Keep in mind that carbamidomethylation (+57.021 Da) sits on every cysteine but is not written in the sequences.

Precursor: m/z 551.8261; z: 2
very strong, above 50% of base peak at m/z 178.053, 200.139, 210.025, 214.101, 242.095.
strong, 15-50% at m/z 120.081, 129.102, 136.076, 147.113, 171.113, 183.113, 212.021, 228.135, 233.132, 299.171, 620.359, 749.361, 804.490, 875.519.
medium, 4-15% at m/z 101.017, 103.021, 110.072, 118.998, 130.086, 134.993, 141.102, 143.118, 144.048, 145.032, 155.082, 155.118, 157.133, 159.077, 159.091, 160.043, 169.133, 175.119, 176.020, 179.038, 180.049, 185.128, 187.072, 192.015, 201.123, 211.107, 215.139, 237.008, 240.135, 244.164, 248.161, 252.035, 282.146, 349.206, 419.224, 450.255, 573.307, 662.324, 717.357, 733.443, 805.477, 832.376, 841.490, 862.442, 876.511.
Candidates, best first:
#1 NLAALGITTTK (0.99)
Mods: none | Chemical formula: C48H87N13O16 | Bond coverage: 8 of 10 | Precursor neutral mass: 1101.638 Da | Order taken from the database: N1-L2, G6-I7
Fragment annotation: y1 (147.11); y2 (248.16); y3 (349.21); y4 (450.26); y6 (620.36); y7 (733.44); y8 (804.49); y9 (875.52); b2 (228.14); b3 (299.17); y1-H2O (129.10); y1-NH3 (130.09); b2-NH3 (211.11); b3-NH3 (282.15); a2 (200.14)

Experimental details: Protein digestion was performed with trypsin. Instrument = Orbitrap Fusion. The software merged each recognised isotope cluster into one peak at charge 1.